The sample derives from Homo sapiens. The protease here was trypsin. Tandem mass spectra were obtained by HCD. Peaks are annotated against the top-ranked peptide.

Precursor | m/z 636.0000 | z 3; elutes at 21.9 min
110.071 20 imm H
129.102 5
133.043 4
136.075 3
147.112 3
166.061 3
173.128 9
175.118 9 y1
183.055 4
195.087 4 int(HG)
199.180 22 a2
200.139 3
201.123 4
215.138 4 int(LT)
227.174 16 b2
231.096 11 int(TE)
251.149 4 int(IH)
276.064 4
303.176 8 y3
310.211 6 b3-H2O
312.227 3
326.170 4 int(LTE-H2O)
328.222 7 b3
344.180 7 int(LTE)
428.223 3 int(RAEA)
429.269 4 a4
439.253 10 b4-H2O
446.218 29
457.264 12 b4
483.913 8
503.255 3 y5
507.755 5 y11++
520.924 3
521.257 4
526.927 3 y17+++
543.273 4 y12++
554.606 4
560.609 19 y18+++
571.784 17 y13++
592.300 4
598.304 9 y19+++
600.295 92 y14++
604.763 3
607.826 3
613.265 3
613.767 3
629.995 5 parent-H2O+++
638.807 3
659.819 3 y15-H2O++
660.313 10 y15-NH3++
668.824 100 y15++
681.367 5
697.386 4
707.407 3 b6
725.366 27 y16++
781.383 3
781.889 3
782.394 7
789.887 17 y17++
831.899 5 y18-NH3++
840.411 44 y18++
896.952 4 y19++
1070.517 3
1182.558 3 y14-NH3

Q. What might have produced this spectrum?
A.
1. LLTEIHGGAGGPSGRAEAGR	0.99